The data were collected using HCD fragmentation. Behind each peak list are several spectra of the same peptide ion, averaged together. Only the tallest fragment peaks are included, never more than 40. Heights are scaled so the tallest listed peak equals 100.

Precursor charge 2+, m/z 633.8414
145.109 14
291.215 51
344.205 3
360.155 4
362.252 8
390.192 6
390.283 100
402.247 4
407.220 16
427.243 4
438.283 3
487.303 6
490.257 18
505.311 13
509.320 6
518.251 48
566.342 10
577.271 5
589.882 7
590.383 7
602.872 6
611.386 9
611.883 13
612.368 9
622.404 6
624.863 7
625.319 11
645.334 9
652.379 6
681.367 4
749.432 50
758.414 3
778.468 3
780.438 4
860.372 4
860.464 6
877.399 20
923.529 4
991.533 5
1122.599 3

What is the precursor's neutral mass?
Mass (neutral) 1265.668 Da, computed as (m/z − 1.00728) × 2.

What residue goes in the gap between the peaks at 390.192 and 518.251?
The match is glutamine (Q): gap 128.059, residue mass 128.059.

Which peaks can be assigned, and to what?
291.215 y1 +K(itraq4), 390.283 y2 +V, 505.311 y3 +D, 652.379 y4 +F, 749.432 y5 +P, 991.533 y7 +NQ, 390.192 b2 +(itraq4)-MN, 518.251 b3 +Q, 877.399 b6 +PFD, 487.303 y3-H2O, 860.464 y6-NH3, 860.372 b6-NH3, 490.257 a3, 360.155 int. PFD, 145.109 intact tag

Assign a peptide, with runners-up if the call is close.
(itraq4)-MNQPFDVK(itraq4) - 0.99

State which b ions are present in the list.
b2, b3 and b6.

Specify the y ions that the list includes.
y1, y2, y3, y4, y5 and y7.